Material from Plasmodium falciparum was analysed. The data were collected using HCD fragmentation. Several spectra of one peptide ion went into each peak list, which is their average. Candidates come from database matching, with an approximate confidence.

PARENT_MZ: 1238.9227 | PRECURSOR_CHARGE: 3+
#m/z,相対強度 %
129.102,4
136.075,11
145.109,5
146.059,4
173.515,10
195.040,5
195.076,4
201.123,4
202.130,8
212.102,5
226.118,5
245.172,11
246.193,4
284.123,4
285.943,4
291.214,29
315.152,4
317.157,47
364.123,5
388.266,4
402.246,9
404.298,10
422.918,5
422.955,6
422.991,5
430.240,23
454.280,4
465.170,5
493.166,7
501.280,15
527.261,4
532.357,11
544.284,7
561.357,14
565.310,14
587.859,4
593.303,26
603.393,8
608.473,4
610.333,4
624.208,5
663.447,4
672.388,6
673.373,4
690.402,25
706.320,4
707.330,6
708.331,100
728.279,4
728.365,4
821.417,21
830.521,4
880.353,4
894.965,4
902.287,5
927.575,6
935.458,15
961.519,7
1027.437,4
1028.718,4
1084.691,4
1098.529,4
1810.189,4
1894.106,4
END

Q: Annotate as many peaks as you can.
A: 136.075 -> imm(Y); 145.109 -> whole tag; 202.130 -> b1; 212.102 -> int(PN); 291.214 -> y1; 317.157 -> b2; 402.246 -> a3; 430.240 -> b3; 561.357 -> y3; 565.310 -> a4; 593.303 -> b4; 672.388 -> y4-18; 673.373 -> y4-17; 690.402 -> y4; 708.331 -> b5; 821.417 -> b6; 894.965 -> y13-98^2+; 935.458 -> b7; 961.519 -> y7; 1098.529 -> b8

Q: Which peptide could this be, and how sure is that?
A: [+144.1021]-GDLYDINYYPNQVEK[+144.1021]VEES[+79.9663]EGVDENRK[+144.1021]
Probability correct: 95%

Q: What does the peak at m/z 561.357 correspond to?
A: Peak at m/z 561.357, assigned y3: the last 3 residues (NRK), charge 1+.

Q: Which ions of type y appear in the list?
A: y1, y3, y4 and y7.

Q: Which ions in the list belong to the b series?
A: b1, b2, b3, b4, b5, b6, b7 and b8.